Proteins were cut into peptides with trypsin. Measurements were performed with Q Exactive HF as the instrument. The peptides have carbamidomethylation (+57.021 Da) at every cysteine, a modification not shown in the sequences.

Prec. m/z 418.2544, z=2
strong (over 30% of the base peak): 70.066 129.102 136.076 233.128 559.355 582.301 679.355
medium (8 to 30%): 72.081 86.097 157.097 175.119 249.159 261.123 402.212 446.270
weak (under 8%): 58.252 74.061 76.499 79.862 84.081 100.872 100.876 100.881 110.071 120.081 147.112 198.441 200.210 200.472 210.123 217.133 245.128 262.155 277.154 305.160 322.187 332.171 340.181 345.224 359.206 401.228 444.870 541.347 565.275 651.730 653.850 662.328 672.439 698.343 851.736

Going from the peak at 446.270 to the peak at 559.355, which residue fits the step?
Gap 113.085: leucine or isoleucine (L/I), residue mass 113.084.

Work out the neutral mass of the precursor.
834.494 Da [(m/z − 1.00728) × 2].

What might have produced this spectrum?
- YLITGIR [firm, 99%]

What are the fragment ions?
- immonium T, 74.061
- immonium L/I, 86.097
- immonium Y, 136.076
- y1+, 175.119
- a2+, 249.159
- b2+, 277.154
- y3+, 345.224
- y4+, 446.270
- y5-H2O+, 541.347
- y5+, 559.355
- y6+, 672.439

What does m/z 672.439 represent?
Assignment for m/z 672.439: y6+, i.e. the last 6 residues (LITGIR), charge 1+.

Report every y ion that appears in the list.
y1, y3, y4, y5 and y6.